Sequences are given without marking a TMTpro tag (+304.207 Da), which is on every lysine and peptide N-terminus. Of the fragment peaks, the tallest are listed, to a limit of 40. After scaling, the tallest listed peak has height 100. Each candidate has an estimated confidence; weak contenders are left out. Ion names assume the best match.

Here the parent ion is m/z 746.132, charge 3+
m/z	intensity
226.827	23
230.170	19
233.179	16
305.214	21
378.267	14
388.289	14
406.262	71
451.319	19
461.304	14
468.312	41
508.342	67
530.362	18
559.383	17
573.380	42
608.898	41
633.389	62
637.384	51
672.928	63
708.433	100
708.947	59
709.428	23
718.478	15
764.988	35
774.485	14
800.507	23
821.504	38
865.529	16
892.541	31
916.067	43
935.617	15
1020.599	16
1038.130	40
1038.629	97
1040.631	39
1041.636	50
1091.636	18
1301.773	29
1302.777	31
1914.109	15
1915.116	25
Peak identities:
  305.214 intact tag
  378.267 a(1)
  406.262 b(1)
  451.319 y(1)
  468.312 b(3) 2+
  508.342 y(2)
  530.362 PK internal
  573.380 b(5) 2+
  608.898 b(6) 2+
  637.384 y(3)
  672.928 b(7) 2+
  764.988 b(9) 2+
  800.507 b(10) 2+
  821.504 y(5)
  892.541 y(6)
  916.067 y(12) 2+
  935.617 b(3)
  1020.599 y(7)
  1091.636 y(8)
  1301.773 y(10)
  1302.777 y(10) iso1
Suggested sequence: TPKPIAQALAEGK
Probability: 99%
PTMs: only the fixed ones
Molecular formula: C83[13C]21H177N19[15N]6O27
Calculated mass: 2235.3772 Da
Matched intensity: 52%
Bonds covered: 10 of 12
Observed mass: 2235.374 Da
Residues the ladder does not order: P2-K3, P4-I5

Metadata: Peptides were generated by digestion with trypsin. Data were collected on Orbitrap Fusion Lumos.